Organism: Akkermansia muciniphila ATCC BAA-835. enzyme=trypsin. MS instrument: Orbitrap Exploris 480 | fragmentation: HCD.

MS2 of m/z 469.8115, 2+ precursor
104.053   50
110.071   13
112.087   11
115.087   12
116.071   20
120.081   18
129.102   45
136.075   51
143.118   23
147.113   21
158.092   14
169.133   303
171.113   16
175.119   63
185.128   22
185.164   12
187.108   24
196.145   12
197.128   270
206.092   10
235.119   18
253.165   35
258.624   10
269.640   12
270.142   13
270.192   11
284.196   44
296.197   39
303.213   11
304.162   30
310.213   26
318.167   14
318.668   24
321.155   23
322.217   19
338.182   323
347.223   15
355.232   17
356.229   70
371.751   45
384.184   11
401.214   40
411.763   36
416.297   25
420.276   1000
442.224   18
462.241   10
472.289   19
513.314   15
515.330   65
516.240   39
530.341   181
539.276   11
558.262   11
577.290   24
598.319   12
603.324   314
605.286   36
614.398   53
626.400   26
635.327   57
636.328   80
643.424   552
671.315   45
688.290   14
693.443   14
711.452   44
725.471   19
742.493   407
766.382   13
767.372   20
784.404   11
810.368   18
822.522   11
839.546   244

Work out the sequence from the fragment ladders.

Neutral precursor mass: 937.608 Da, from m/z 469.8115 at charge 2+.

y series, read from the C-terminus, starting from water plus a proton (19.018):
y1 147.113: +128.095 = K
y2 303.213: +156.100 = R
y3 416.297: +113.084 = L/I
y4 530.341: +114.044 = N
y5 643.424: +113.083 = L/I
y6 742.493: +99.069 = V
y7 839.546: +97.053 = P
Subtract the last y ion from the whole peptide (MH+): 99.07 = V

Stepping through the b ions from the N-terminus, beginning from a proton (1.007):
b2 197.128: +196.121 = a gap that fits P + V (order open)
b3 296.197: +99.069 = V

matched_peptide = VPVINLRK; calculated_mass = 937.607 Da. The masses do not tell L from I, so that choice is not read from the ladders.

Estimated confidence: firm
Annotated peaks: imm R-NH3 at 112.087 | y1-H2O at 129.102 | y1 at 147.113 | a2 at 169.133 | b2 at 197.128 | internal-LR at 270.192 | b3 at 296.197 | y2 at 303.213 | internal-PVI at 310.213 | y5++ at 322.217 | y6++ at 371.751 | y7-NH3++ at 411.763 | y3 at 416.297 | y7++ at 420.276 | y4-NH3 at 513.314 | y4 at 530.341 | y5-NH3 at 626.400 | y5 at 643.424 | internal-PVINLR at 693.443 | y6-NH3 at 725.471 | y6 at 742.493 | y7-NH3 at 822.522 | y7 at 839.546